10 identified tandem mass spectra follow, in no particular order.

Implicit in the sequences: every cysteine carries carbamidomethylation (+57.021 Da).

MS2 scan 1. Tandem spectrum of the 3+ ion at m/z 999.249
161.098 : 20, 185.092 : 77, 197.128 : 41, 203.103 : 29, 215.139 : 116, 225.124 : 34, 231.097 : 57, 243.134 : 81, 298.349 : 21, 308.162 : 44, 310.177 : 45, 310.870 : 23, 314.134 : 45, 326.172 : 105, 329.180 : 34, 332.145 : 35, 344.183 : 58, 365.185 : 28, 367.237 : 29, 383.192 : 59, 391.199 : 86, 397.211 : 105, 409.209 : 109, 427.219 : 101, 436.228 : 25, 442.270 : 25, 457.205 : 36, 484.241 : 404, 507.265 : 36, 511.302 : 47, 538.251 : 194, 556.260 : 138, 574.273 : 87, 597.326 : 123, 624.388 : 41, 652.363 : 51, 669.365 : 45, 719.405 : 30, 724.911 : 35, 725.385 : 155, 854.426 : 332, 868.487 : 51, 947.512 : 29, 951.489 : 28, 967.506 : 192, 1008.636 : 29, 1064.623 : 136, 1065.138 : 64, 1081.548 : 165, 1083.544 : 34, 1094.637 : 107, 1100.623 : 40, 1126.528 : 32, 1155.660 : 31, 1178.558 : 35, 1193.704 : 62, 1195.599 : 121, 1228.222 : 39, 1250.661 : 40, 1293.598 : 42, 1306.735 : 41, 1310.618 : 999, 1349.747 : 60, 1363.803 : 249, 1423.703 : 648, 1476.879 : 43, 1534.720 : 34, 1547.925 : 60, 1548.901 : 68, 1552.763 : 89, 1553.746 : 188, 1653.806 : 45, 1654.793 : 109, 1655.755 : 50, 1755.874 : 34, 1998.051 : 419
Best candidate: VGVTALQQAPAVDVVAIGLVSGQVVIHNIK - strong, 90%
Fragment annotation:
511.30 y4
624.39 y5
652.36 b7-NH3
868.49 b9
947.51 b10-H2O
1064.62 y21++
1094.64 y10
1155.66 y23-NH3++
1193.70 y11
1228.22 y24++
1250.66 b13
1349.75 b14
1363.80 y13
1476.88 y14
1547.93 y15

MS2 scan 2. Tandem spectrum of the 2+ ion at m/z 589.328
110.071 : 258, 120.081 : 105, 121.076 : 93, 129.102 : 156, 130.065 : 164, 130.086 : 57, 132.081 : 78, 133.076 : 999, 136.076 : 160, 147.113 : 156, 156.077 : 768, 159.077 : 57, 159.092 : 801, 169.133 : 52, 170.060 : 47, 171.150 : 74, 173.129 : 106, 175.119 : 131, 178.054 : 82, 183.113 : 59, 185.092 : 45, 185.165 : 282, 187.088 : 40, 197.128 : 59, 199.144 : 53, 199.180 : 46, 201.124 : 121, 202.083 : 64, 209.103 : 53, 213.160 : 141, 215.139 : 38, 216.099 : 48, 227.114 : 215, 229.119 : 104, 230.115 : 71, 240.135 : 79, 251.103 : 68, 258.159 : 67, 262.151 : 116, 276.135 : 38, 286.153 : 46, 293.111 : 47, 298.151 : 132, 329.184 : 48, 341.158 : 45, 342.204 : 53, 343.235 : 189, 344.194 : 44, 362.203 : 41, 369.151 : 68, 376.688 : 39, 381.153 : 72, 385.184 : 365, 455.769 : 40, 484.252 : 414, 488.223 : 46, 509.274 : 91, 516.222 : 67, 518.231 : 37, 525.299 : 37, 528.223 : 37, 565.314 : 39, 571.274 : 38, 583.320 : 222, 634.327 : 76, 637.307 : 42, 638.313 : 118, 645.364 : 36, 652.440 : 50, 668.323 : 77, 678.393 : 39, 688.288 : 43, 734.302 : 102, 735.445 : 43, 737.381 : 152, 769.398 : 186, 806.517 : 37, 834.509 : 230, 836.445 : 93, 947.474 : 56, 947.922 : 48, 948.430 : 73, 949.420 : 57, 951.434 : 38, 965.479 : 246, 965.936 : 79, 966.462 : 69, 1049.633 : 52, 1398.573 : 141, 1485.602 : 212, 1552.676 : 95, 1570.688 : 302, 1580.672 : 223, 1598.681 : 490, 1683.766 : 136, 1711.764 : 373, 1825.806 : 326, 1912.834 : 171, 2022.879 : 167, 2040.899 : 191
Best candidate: LVEVVEFQSK - strong, 90%
Fragment annotation:
120.08 immonium F
129.10 y1-H2O
130.09 y1-NH3
147.11 y1
185.17 a2
213.16 b2
342.20 b3
344.19 y3-H2O
362.20 y3
509.27 y4
638.31 y5
737.38 y6
836.45 y7
947.47 y8-H2O
965.48 y8

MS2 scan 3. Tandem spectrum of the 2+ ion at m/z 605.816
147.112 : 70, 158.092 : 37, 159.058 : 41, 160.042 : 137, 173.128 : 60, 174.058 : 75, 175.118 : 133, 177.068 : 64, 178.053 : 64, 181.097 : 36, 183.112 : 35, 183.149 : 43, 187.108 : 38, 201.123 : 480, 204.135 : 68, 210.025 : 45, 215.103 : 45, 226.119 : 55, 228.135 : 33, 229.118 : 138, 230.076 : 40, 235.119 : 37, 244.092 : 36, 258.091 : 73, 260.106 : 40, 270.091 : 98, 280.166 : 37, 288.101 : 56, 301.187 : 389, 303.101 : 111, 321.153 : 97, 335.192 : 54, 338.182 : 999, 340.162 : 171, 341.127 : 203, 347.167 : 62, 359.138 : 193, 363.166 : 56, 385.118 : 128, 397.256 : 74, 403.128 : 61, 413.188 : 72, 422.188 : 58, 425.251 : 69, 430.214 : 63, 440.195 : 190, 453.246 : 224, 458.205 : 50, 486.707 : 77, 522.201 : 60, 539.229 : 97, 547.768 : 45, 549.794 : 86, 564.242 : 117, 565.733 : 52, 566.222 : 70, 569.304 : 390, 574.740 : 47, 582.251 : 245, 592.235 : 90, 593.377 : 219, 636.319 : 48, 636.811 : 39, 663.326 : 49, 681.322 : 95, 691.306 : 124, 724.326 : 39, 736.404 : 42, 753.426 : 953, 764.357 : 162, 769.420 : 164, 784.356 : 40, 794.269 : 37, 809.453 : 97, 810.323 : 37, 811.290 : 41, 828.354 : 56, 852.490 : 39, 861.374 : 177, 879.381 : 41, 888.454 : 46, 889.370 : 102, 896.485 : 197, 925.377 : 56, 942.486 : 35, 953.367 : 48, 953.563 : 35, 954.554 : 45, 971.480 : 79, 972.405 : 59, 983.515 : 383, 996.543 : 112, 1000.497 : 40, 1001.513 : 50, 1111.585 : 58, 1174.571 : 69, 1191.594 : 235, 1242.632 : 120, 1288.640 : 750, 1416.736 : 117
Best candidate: CPTVPQNLPGK - very strong, 98%
Fragment annotation:
147.11 y1
187.11 y2-NH3
204.14 y2
258.09 b2
301.19 y3
341.13 b3-H2O
359.14 b3
430.21 a4
440.20 b4-H2O
458.21 b4
736.40 y7-NH3
753.43 y7
852.49 y8

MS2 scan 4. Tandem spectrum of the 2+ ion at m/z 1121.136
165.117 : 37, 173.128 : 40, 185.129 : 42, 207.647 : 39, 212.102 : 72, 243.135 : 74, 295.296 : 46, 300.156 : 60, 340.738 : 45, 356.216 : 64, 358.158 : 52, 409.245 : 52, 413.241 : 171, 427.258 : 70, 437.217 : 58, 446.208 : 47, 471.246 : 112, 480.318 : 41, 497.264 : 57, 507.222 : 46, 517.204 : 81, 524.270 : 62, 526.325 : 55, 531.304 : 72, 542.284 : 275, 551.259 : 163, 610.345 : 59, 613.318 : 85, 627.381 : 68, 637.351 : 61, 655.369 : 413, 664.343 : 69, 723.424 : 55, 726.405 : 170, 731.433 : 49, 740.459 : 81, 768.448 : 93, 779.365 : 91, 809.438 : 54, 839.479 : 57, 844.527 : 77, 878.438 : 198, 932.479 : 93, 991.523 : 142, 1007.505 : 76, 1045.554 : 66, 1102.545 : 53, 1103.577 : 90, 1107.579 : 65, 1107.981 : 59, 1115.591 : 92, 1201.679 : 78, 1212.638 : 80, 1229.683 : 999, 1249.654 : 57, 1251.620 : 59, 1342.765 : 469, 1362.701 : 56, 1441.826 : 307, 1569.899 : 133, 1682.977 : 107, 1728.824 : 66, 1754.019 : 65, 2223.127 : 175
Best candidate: LCTLALQVLPNSSIGLLATTR - strong, 90%
Fragment annotation:
446.21 CTLA internal
731.43 y7
844.53 y8
1115.59 y11-NH3
1212.64 y12-NH3
1229.68 y12
1342.77 y13
1441.83 y14
1569.90 y15
1682.98 y16
1754.02 y17

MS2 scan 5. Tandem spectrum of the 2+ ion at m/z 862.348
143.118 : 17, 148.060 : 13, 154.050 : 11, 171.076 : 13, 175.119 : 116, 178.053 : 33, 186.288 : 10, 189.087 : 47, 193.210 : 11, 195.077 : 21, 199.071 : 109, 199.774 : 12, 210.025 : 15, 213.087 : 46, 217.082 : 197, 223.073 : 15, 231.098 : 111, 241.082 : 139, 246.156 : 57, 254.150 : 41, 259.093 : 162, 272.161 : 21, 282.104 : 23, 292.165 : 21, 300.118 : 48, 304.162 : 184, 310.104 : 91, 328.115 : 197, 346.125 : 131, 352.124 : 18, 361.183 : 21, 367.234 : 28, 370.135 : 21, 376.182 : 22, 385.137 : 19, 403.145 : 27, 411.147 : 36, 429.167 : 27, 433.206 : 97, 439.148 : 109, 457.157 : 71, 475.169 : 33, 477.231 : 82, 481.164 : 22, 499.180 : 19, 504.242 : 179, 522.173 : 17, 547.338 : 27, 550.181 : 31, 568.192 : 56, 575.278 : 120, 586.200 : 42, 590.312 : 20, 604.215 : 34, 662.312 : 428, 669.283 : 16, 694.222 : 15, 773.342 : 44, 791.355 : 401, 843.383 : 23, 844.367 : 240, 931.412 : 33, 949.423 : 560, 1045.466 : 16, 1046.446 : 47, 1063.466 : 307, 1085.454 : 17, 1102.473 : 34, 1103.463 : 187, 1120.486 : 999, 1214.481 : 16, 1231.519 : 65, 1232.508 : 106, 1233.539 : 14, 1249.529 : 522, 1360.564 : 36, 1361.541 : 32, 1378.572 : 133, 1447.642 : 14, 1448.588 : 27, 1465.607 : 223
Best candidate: EESEEGNSAESAAEER - very strong, 99%
Fragment annotation:
175.12 y1
189.09 ES-CO internal
199.07 ES-H2O internal
217.08 ES internal
231.10 a2
241.08 b2-H2O
259.09 b2
304.16 y2
328.12 b3-H2O
346.13 b3
403.15 SEEG internal
433.21 y3
457.16 b4-H2O
475.17 b4
504.24 y4
575.28 y5
586.20 b5-H2O
604.22 b5
662.31 y6
773.34 y7-H2O
791.36 y7
931.41 y9-H2O
949.42 y9
1045.47 y10-H2O
1046.45 y10-NH3
1063.47 y10
1102.47 y11-H2O
1103.46 y11-NH3
1120.49 y11
1231.52 y12-H2O
1232.51 y12-NH3
1249.53 y12
1360.56 y13-H2O
1361.54 y13-NH3
1378.57 y13
1448.59 y14-NH3
1465.61 y14

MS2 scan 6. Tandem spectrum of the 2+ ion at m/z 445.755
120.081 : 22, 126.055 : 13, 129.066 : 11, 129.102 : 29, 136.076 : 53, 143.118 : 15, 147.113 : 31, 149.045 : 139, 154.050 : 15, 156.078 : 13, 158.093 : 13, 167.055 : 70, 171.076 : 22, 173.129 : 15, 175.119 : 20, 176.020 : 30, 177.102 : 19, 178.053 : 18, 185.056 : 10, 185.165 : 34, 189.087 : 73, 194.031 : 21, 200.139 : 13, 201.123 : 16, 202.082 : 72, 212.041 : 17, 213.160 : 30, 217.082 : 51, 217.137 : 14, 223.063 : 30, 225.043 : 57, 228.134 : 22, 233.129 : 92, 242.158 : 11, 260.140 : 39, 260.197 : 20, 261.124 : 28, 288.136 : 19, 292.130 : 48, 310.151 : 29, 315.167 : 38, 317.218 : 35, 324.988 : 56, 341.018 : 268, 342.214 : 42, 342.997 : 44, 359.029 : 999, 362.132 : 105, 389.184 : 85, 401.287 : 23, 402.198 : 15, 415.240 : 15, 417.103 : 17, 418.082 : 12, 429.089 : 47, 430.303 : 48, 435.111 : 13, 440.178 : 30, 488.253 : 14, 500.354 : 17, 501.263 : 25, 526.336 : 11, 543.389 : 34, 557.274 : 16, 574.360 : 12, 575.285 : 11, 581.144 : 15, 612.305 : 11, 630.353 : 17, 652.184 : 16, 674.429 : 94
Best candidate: SEMLLGLK - strong, 90%
Fragment annotation:
129.10 y1-H2O
147.11 y1
189.09 a2
217.08 b2
260.20 y2
317.22 y3
430.30 y4
543.39 y5
674.43 y6

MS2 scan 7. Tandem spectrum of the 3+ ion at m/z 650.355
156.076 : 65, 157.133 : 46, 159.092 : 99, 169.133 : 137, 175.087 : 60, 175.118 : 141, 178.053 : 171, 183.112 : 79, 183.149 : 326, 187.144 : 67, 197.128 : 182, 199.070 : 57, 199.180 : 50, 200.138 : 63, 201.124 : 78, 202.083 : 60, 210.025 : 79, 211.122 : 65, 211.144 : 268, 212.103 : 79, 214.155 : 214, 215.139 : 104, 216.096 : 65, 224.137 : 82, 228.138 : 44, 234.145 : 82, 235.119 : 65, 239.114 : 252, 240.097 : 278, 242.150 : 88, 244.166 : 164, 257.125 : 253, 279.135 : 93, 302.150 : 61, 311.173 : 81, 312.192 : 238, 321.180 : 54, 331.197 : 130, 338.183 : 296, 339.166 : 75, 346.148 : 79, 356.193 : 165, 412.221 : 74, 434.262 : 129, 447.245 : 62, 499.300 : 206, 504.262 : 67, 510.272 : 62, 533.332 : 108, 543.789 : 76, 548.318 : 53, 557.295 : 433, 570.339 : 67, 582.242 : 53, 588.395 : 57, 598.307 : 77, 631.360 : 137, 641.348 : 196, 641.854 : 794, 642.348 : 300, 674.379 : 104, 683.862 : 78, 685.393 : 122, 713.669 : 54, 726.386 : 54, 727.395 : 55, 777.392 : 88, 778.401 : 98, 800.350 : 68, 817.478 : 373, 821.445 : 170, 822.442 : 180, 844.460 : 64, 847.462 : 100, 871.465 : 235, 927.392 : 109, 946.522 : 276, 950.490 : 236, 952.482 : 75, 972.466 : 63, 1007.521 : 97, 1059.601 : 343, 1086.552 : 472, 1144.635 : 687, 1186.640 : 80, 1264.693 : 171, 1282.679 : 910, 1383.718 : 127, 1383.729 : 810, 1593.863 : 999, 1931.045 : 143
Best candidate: QQVPITPVSQWKPESPK - very strong, 99%
Fragment annotation:
159.09 immonium W
169.13 VP-CO internal
183.15 PI-CO internal
187.14 IT-CO internal
197.13 VP internal
211.14 PI internal
215.14 IT internal
216.10 SQ internal
239.11 b2-H2O
240.10 b2-NH3
244.17 y2
257.13 b2
312.19 PIT internal
331.20 y3
338.18 b3-H2O
339.17 b3-NH3
356.19 b3
412.22 PVSQ internal
543.79 y9++
548.32 b5-H2O
557.30 y5
641.85 y11++
683.86 y12-NH3++
685.39 y6
844.46 b15-H2O++
871.47 y7
1086.55 y9
1264.69 b11
1282.68 y11
1383.73 y12
1593.86 y14

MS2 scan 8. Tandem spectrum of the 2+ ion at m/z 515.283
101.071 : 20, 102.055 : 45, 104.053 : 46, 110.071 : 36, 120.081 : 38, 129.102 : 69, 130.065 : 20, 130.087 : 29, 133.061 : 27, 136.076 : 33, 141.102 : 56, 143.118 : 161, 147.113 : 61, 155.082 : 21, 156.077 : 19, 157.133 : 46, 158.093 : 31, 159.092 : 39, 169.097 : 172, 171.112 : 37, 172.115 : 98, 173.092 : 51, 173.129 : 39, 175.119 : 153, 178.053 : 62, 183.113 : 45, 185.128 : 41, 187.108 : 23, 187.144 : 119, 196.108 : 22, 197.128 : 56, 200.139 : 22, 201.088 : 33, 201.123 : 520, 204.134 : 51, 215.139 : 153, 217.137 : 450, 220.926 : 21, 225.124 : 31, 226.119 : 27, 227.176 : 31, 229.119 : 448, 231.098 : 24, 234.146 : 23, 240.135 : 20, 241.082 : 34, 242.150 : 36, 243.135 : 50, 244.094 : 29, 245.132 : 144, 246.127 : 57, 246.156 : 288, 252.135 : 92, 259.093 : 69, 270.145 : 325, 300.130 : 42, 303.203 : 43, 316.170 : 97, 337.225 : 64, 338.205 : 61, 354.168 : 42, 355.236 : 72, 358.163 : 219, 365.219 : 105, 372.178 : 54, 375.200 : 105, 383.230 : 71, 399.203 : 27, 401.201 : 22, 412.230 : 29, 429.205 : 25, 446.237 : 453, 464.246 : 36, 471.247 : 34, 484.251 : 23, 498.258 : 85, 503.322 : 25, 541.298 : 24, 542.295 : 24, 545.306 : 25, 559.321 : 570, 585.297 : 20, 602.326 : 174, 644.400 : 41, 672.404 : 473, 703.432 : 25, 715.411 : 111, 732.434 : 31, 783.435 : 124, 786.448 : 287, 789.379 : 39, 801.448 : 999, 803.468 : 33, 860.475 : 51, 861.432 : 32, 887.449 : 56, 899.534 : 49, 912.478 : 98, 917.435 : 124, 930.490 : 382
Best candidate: VEELLAEAR - very strong, 99%
Fragment annotation:
102.06 immonium E
157.13 LA-CO internal
158.09 y1-NH3
173.09 AE-CO internal
175.12 y1
185.13 LA internal
201.09 AE internal
201.12 a2
215.14 EL-CO internal
225.12 EL-H2O internal
227.18 LL internal
229.12 b2
231.10 EE-CO internal
241.08 EE-H2O internal
243.14 EL internal
246.16 y2
259.09 EE internal
354.17 EEL-H2O internal
358.16 b3
372.18 EEL internal
375.20 y3
446.24 y4
471.25 b4
542.30 y5-NH3
559.32 y5
672.40 y6
783.44 y7-H2O
801.45 y7
912.48 y8-H2O
930.49 y8

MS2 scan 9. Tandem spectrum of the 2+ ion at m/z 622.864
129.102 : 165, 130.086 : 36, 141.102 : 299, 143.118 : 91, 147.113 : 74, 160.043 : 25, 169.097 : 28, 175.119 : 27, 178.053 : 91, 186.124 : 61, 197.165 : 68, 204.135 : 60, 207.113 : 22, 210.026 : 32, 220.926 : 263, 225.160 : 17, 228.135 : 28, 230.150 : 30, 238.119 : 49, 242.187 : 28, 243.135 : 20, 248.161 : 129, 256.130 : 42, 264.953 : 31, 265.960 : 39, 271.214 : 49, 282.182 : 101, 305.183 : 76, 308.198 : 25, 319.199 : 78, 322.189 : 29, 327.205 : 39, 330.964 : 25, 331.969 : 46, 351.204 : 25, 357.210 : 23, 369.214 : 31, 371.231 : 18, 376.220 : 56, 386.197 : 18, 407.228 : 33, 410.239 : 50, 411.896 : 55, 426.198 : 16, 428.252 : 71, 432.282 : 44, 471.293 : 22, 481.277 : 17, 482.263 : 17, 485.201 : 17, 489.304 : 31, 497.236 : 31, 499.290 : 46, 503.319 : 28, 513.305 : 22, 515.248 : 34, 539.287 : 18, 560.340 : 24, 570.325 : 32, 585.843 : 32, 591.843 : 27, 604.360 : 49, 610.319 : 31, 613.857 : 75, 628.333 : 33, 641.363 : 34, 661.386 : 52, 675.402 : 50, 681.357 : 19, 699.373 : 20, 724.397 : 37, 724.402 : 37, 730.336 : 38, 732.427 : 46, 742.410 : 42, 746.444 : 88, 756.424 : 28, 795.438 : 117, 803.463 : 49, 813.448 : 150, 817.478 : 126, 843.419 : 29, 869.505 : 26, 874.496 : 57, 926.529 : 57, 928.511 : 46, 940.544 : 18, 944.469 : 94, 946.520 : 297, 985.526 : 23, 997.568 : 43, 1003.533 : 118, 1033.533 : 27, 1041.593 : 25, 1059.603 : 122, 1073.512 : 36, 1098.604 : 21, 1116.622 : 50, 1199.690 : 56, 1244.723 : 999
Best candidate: KSSLPAATAAVTK - strong, 85%
Fragment annotation:
129.10 y1-H2O
130.09 y1-NH3
147.11 y1
230.15 y2-H2O
248.16 y2
322.19 y7-H2O++
471.29 y5-H2O
489.30 y5
499.29 b11++
513.31 b5
613.86 precursor-H2O++
661.39 y7
732.43 y8
756.42 b8
997.57 b11
1098.60 b12
1116.62 y12
1244.72 precursor

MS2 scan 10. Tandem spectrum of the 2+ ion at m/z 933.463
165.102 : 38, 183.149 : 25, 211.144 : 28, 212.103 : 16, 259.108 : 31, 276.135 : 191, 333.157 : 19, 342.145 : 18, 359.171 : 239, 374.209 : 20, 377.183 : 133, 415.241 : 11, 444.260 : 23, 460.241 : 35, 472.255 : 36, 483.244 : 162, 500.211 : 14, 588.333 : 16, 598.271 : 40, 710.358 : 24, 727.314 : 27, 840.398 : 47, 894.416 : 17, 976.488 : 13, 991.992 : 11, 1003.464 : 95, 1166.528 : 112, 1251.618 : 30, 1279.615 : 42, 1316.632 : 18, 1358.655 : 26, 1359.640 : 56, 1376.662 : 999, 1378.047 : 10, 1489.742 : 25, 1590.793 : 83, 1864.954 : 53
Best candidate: FQTIPLYYIEDHNGR - very strong, 99%
Fragment annotation:
183.15 IP-CO internal
211.14 IP internal
259.11 b2-NH3
276.14 b2
359.17 b3-H2O
374.21 PLY internal
377.18 b3
472.26 b4-H2O
483.24 y4
598.27 y5
727.31 y6
840.40 y7
1003.46 y8
1166.53 y9
1279.62 y10
1358.66 y11-H2O
1359.64 y11-NH3
1376.66 y11
1489.74 y12
1590.79 y13

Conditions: The sample analysed here came from Mus musculus. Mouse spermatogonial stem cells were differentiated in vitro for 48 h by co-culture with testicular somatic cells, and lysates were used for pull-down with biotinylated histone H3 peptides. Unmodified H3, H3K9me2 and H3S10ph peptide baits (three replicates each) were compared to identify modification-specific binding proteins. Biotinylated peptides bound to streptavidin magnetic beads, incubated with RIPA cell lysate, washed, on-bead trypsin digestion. The peptides come from proteins digested with trypsin. Measurements were performed with Orbitrap Fusion Lumos as the instrument. Where isotope peaks gave a fragment's charge, it was converted to its singly charged m/z.